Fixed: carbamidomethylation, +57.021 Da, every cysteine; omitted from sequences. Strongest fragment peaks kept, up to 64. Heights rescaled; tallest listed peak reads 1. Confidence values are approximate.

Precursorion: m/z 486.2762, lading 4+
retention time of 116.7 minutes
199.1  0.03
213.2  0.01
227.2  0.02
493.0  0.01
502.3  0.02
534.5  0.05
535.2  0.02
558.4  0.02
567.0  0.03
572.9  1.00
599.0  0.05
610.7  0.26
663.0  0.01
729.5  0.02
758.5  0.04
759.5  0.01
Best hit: LLDYIKPDFVHVLANGK
P(correct): 90%
Mass error: +1.7 ppm | Explained intensity: 89% | From protein: Iron-regulated ABC transporter ATPase subunit SufC (sufC, Q6MRA5) | Position in protein: 213-229 | Organism: Bdellovibrio bacteriovorus | Order taken from the database: Y4-K6, P7-K17
Fragment ions:
| m/z | ion |
|---|---|
| 199.1 | a2 |
| 227.2 | b2 |
| 534.5 | y14 3+ |
| 572.9 | y15 3+ |
| 599.0 | y11 2+ |
| 610.7 | y16 3+ |

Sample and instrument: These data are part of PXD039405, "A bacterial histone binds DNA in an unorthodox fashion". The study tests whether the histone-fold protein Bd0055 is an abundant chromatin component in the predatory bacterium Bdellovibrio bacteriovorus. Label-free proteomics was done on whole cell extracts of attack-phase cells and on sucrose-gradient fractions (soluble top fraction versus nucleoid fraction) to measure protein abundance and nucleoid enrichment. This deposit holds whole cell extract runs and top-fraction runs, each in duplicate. Sample conditions: organism: Bdellovibrio bacteriovorus; material: cells; extract: sucrose gradient top fraction (soluble cytosolic proteins); method: LTQ Orbitrap Velos, CID, 120 min stepped gradient. Protease: trypsin. The method of fragmentation was CID. MS2 resolution: low (0.5 m/z tolerance).